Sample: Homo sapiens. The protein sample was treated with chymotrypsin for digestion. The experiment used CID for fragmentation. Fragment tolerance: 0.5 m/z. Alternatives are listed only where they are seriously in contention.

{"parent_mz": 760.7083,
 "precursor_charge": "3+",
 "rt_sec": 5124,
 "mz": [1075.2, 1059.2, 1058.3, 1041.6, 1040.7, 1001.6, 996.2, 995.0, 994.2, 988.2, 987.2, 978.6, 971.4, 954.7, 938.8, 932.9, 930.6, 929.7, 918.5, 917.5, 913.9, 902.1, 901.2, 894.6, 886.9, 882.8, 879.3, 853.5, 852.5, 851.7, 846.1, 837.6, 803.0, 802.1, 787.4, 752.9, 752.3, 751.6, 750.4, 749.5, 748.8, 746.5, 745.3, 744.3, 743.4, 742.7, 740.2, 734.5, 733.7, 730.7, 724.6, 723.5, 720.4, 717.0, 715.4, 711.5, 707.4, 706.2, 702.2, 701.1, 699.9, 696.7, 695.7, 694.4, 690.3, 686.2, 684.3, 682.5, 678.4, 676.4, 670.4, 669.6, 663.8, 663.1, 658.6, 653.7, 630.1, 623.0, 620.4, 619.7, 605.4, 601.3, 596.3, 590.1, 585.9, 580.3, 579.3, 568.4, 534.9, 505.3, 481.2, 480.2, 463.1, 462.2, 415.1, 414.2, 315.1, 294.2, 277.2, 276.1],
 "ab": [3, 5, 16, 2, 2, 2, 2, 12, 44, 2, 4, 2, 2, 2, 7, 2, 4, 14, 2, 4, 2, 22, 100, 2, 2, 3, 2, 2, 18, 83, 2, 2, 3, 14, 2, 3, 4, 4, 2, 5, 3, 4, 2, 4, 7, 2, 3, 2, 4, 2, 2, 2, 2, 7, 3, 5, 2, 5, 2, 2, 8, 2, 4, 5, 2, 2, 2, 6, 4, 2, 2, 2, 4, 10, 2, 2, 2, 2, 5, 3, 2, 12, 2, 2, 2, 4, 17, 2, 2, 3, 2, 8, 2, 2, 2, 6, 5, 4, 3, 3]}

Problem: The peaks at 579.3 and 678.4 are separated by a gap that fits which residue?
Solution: Difference 99.1, in line with valine (V) (residue mass 99.1).

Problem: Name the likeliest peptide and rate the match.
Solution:
1) REDFQIQPRDM[Oxidation]VAVVGEQF, secure

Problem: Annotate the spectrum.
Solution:
ion	m/z
y2	294.2
y4	480.2
y5	579.3
y6	678.4
y7	749.5
y12^2+	682.5
y13^2+	746.5
b7	917.5
b11^2+	717.0
b13^2+	802.1
b14^2+	851.7
b15^2+	901.2
b15^3+	601.3
b16^2+	929.7
b17^2+	994.2
b17^3+	663.1
b18^2+	1058.3
y4-18	462.2
y4 M+1	481.2
y5 M+1	580.3
y7 M+1	750.4
b7 M+1	918.5